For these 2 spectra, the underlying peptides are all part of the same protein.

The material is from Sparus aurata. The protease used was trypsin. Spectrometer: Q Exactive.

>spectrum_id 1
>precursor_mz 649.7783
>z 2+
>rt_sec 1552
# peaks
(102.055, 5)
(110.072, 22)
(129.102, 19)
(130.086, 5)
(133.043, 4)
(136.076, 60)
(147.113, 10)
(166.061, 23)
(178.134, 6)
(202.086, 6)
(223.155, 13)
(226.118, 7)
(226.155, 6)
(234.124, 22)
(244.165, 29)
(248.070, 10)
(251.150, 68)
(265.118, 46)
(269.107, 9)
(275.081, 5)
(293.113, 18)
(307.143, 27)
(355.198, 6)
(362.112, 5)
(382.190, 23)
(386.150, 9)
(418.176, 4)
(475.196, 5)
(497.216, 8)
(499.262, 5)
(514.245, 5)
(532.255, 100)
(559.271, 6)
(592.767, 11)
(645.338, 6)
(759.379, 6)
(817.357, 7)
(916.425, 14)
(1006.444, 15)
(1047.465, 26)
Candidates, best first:
1. YESC[Carbamidomethyl]NIPQC[Carbamidomethyl]K (prob. 99%)
Annotated peaks: 102.055 (imm(E)), 129.102 (y1-H2O), 130.086 (y1-NH3), 133.043 (imm(C(cam))), 136.076 (imm(Y)), 147.113 (y1), 226.118 (PQ internal), 248.070 (SC[Carbamidomethyl] internal), 265.118 (a2), 275.081 (C[Carbamidomethyl]N internal), 293.113 (b2), 307.143 (y2), 362.112 (SC[Carbamidomethyl]N internal), 386.150 (PQC[Carbamidomethyl] internal), 418.176 (y3-NH3), 475.196 (SC[Carbamidomethyl]NI internal), 514.245 (y4-H2O), 532.255 (y4), 645.338 (y5), 759.379 (y6), 1006.444 (y8)
Further peaks fit a co-eluting peptide: LHMVEEGEEPK, charge 2, m/z 649.31; its peaks: 244.165 (y2), 251.150 (b2), 382.190 (b3), 559.271 (y5), 817.357 (y7), 916.425 (y8), 1047.465 (y9)

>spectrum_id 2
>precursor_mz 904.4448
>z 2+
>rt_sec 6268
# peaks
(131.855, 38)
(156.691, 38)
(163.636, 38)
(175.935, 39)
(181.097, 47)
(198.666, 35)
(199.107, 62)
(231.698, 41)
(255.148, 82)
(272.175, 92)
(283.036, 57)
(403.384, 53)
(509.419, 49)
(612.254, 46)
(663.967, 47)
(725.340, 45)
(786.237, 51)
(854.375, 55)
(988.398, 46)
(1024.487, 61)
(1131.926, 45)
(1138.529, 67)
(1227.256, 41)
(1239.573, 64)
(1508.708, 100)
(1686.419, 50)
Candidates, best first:
1. WIPTATNGLELNYC[Carbamidomethyl]R (prob. 99%)
Annotated peaks: 272.175 (a2), 612.254 (y4), 725.340 (y5), 854.375 (y6), 1024.487 (y8), 1138.529 (y9), 1239.573 (y10), 1508.708 (y13)

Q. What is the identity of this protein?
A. Macrophage stimulating 1 (MST1, A0A671WGA4).

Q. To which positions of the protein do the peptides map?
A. WIPTATNGLELNYCR (143-157), YESCNIPQCK (177-186).

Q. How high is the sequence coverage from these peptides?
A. 25 of 711 residues (4%).